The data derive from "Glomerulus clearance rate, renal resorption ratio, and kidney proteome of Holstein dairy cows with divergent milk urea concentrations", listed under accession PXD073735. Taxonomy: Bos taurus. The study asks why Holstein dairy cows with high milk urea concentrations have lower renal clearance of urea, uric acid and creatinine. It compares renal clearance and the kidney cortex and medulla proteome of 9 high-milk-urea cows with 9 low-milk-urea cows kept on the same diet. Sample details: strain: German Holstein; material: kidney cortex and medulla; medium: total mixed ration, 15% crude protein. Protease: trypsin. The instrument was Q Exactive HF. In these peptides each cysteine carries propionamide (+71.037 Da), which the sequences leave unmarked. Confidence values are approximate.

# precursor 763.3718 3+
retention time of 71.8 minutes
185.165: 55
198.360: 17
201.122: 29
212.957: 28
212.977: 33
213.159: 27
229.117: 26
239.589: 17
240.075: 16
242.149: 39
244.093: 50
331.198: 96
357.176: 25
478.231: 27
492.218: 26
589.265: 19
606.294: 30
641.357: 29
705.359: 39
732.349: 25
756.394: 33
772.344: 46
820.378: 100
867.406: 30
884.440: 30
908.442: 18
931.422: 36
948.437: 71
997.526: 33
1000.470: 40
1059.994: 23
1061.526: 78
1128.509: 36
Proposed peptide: VLENNSDLDQVLQDVQM(+15.99)PSK (0.99)
Modifications: oxidation on M17 | Formula: C95H158N26O37S | Theoretical neutral mass: 2287.1002 Da | Residues the ladder does not order: V1-L2, E3-D7, L8-D9, P18-K20
Fragment ions: 185.165: a2, 201.122: int. DL-CO, 213.159: b2, 229.117: int. DL, 242.149: int. LQ, 244.093: int. EN, 331.198: y3, 357.176: int. LEN, 478.231: y4, 589.265: y5-NH3, 606.294: y5, 641.357: y6-CH4SO, 705.359: y6, 772.344: b7, 820.378: y7, 867.406: b8-H2O, 884.440: y8-CH4SO, 908.442: y16-NH3++, 931.422: y8-NH3, 948.437: y8, 997.526: y9-CH4SO, 1000.470: b9, 1061.526: y9, 1128.509: b10